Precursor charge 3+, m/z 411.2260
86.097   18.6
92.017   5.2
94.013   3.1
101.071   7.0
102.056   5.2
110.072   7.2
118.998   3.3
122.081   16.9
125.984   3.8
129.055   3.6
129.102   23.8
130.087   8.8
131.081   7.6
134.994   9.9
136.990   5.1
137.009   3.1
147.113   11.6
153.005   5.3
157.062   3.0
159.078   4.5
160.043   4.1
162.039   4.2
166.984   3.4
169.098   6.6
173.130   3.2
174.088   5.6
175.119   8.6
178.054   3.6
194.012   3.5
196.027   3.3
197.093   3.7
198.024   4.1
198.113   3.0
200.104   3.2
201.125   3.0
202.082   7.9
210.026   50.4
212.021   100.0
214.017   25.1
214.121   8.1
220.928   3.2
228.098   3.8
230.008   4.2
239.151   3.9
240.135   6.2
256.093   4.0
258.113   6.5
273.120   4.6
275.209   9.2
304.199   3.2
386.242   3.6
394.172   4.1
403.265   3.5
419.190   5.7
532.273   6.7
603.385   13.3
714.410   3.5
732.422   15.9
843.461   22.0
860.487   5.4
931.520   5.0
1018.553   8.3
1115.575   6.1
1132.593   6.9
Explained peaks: 147.113 is y1 +K, 275.209 is y2 +K, 403.265 is y3 +Q, 603.385 is y5 +SI, 732.422 is y6 +E, 860.487 is y7 +Q, 931.520 is y8 +A, 1018.553 is y9 +S, 1132.593 is y10 +N, 214.121 is b2 +VN, 129.102 is y1-H2O, 130.087 is y1-NH3, 386.242 is y3-NH3, 714.410 is y6-H2O, 843.461 is y7-NH3, 1115.575 is y10-NH3, 197.093 is b2-NH3, 273.120 is internal NSA, 86.097 is imm. L/I, 101.071 is imm. Q, 102.056 is imm. E
Candidates, best first: {"VNSAQESIQKK": "99%"}
Modifications: none | Molecular formula: C51H90N16O19 | Precursor error: -0.5 ppm | Cleavages seen: 9 of 10 | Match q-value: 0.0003 | Measured neutral mass: 1230.656 Da

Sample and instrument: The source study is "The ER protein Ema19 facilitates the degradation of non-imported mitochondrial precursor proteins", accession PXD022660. Species in the dataset: Chlamydomonas reinhardtii and Saccharomyces cerevisiae. Sample conditions: material: cell lysate; medium: full medium with 2% glucose; extract: GFP-Trap co-immunoprecipitation, on-bead tryptic digest. The proteins were cleaved with trypsin. Instrument | Q Exactive HF. Fragment m/z values are singly charged equivalents where a charge could be assigned, and as recorded otherwise.